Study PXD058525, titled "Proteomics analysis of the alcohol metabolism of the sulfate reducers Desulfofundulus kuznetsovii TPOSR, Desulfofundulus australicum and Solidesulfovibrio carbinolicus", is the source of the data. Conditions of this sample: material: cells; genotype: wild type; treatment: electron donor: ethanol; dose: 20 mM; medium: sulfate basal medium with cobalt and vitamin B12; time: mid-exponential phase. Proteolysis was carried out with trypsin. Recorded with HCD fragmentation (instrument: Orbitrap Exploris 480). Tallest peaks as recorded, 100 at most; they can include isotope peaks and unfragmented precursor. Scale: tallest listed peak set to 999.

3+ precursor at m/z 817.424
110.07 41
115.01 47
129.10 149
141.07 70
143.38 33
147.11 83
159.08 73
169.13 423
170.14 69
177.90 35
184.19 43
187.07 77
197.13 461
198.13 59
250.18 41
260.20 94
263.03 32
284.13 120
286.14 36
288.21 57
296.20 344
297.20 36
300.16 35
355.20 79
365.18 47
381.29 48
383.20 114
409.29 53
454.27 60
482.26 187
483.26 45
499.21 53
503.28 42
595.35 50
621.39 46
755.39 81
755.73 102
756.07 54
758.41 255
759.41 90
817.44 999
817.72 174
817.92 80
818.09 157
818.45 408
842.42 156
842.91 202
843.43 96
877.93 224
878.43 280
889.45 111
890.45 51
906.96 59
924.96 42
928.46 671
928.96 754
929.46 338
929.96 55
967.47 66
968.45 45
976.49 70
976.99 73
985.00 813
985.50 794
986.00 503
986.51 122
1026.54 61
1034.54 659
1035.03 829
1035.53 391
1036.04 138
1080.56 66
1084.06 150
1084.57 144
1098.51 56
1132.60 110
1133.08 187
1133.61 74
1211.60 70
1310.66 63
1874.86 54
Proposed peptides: {"GEPVVITAGRPTPGNDMPGTNEIK": "99%"}
Chemical formula: C104H172N30O36S
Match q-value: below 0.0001
From protein: Pyruvate kinase (pyk, A0A4V0YR92)
Location: 448-471
Precursor neutral mass: 2449.250 Da
Fragment assignments: 129.10 is y1-H2O | 147.11 is y1 | 159.08 is a2 | 169.13 is internal PV-CO | 170.14 is internal PV-CO iso1 | 187.07 is b2 | 197.13 is internal PV | 198.13 is internal PV iso1 | 260.20 is y2 | 284.13 is b3 | 296.20 is internal PVV | 297.20 is internal PVV iso1 | 355.20 is a4 | 365.18 is b4-H2O | 383.20 is b4 | 409.29 is internal PVVI | 454.27 is a5 | 482.26 is b5 | 483.26 is b5 iso1 | 499.21 is internal PGTNE | 503.28 is y4 | 595.35 is b6 | 758.41 is y7 | 842.42 is y16^2 | 842.91 is y16^2 iso1 | 877.93 is y17^2 | 878.43 is y17^2 iso1 | 889.45 is y8 | 890.45 is y8 iso1 | 928.46 is y18^2 | 928.96 is y18^2 iso1 | 929.46 is y18^2 iso2 | 929.96 is y18^2 iso3 | 976.49 is y19-NH3^2 | 976.99 is y19-NH3^2 iso1 | 985.00 is y19^2 | 985.50 is y19^2 iso1 | 986.00 is y19^2 iso2 | 986.51 is y19^2 iso3 | 1034.54 is y20^2 | 1035.03 is y20^2 iso1 | 1035.53 is y20^2 iso2 | 1036.04 is y20^2 iso3 | 1084.06 is y21^2 | 1132.60 is y22^2